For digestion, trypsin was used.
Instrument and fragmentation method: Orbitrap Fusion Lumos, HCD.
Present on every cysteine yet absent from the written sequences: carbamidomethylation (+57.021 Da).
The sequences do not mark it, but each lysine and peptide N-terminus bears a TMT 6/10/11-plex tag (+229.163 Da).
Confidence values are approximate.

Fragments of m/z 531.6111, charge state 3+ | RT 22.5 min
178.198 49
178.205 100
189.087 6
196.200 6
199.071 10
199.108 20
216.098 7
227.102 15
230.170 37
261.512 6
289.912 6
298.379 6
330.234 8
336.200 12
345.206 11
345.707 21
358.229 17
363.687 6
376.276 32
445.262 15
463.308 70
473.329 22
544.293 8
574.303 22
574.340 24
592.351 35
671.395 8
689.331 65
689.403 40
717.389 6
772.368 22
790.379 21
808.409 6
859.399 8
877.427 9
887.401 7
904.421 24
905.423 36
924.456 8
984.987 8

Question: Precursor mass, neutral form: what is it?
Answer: Take the m/z, subtract 1.00728, multiply what remains by 3, and you get 1591.811 Da.

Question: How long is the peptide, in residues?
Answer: Number of residues: 10.

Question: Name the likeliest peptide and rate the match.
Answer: QSEDTNPESK
Estimated confidence: secure, 99%

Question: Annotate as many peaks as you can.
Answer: 199.108 (int(PE-CO)), 216.098 (int(TN)), 227.102 (int(PE)), 230.170 (tag ion), 330.234 (a(1)+), 336.200 (y(4)-H2O++), 345.206 (y(4)++), 358.229 (b(1)+), 376.276 (y(1)+), 445.262 (b(2)+), 463.308 (y(2)+), 574.303 (b(3)+), 574.340 (y(3)-H2O+), 592.351 (y(3)+), 671.395 (y(4)-H2O+), 689.331 (b(4)+), 689.403 (y(4)+), 772.368 (b(5)-H2O+), 790.379 (b(5)+), 887.401 (b(6)-NH3+), 904.421 (b(6)+)

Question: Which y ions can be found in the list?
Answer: y1, y2, y3 and y4.